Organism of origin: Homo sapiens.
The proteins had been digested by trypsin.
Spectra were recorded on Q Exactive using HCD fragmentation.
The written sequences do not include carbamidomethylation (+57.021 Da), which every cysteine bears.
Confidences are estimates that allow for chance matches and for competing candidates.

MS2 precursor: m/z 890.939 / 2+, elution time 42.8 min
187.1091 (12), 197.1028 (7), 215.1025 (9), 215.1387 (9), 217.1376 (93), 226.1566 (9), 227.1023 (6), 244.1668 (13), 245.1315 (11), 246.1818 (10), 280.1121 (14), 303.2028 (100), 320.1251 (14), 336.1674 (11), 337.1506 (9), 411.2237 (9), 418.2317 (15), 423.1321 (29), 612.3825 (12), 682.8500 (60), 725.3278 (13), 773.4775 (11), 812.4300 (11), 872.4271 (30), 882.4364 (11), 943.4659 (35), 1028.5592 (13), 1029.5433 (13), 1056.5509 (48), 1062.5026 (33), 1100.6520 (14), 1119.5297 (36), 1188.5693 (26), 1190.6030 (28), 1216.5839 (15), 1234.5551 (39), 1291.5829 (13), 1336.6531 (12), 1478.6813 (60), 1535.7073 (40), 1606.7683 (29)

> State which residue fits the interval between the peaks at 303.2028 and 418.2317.
The gap equals 115.0289 and corresponds to aspartate (D), which has a residue mass of 115.0269.

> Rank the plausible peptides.
1. MLGN[Deamidated]GRLEALCFDGVK	fairly high, 95%

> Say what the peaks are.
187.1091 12 ?
197.1028 7 ?
215.1025 9 ?
215.1387 9 ?
217.1376 93 a2
226.1566 9 ?
227.1023 6 ?
244.1668 13 ?
245.1315 11 b2
246.1818 10 y2
280.1121 14 ?
303.2028 100 y3
320.1251 14 internal FDG
336.1674 11 ?
337.1506 9 ?
411.2237 9 ?
418.2317 15 y4
423.1321 29 internal CFD
612.3825 12 ?
682.8500 60 y12^2
725.3278 13 y6
773.4775 11 ?
812.4300 11 ?
872.4271 30 b8
882.4364 11 parent-17^2
943.4659 35 b9
1028.5592 13 a10
1029.5433 13 ?
1056.5509 48 b10
1062.5026 33 ?
1100.6520 14 ?
1119.5297 36 ?
1188.5693 26 ?
1190.6030 28 ?
1216.5839 15 b11
1234.5551 39 ?
1291.5829 13 ?
1336.6531 12 ?
1478.6813 60 b13
1535.7073 40 b14
1606.7683 29 ?